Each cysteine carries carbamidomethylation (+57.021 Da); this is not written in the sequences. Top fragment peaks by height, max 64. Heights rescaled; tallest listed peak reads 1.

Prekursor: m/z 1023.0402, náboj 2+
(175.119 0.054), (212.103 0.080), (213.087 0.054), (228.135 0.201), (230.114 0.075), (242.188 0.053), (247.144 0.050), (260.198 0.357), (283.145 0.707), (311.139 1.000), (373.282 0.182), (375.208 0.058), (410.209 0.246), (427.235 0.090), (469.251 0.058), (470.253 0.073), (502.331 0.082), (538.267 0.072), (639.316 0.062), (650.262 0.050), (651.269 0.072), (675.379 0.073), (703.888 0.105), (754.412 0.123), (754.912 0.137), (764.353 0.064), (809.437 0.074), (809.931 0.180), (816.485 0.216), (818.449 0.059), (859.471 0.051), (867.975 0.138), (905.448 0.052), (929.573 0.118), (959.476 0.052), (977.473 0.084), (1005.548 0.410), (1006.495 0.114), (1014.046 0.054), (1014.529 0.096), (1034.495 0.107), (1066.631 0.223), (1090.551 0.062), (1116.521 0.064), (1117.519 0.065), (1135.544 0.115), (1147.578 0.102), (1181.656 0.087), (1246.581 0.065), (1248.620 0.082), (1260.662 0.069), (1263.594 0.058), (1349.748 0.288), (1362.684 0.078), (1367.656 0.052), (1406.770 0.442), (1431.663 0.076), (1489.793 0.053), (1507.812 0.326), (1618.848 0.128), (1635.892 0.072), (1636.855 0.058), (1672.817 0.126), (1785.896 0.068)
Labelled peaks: 260.198 [y_2 +LK] | 373.282 [y_3 +I] | 502.331 [y_4 +E] | 816.485 [y_7 +SNL] | 929.573 [y_8 +L] | 1066.631 [y_9 +H] | 1181.656 [y_10 +D] | 1349.748 [y_12 +PA] | 675.379 [y_12^2] | 1406.770 [y_13 +G] | 703.888 [y_13^2] | 1507.812 [y_14 +T] | 754.412 [y_14^2] | 1635.892 [y_15 +Q] | 818.449 [y_15^2] | 867.975 [y_16^2 +V] | 1116.521 [b_10] | 1672.817 [b_15] | 1785.896 [b_16 +I] | 242.188 [y_2-18] | 1489.793 [y_14-18] | 1618.848 [y_15-17] | 809.437 [y_15-18^2] | 809.931 [y_15-17^2] | 859.471 [y_16-17^2] | 1014.046 [precursor-18^2] | 1014.529 [precursor-17^2] | 212.103 [QT-18 internal] | 228.135 [VQ internal] | 230.114 [QT internal] | 247.144 [FV internal] | 754.912 [y_14^2 M+1] | 1117.519 [b_10 M+1]
Likeliest peptide: (+26.02)-HFVQTGPADHLSNLEILK (confidence 85%); else none of these (confidence 15%)
Theoretical neutral mass: 2044.0742 Da
Mass error: -4.1 ppm
Intensity explained: 51%
Backbone bonds with an ion: 12 of 17
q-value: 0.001
From protein: Prostamide/prostaglandin F synthase (A0A8R2HLT8)
Residues: 159-176
Protein's organism: Bombyx mori
Observed mass: 2044.066 Da
Order not shown by the fragments: H1-F2, P7-A8, S12-L14, L17-K18

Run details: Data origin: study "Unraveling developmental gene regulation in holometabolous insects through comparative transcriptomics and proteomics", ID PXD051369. The biological material was derived from Bombyx mori. Cryo-milled whole animals lysed in LDS/DTT, short NuPAGE gel run, in-gel trypsin digestion, C18 StageTips; 50 cm C18 nanoLC, Orbitrap Exploris 480, positive mode, top-20 DDA; MaxQuant LFQ. Experimental condition: material: whole animal; time: pupa, day 3 post-pupation; stage: pupa. The protease here was trypsin. The peptide ions were fragmented by HCD; the mass spectrometer was Orbitrap Exploris 480.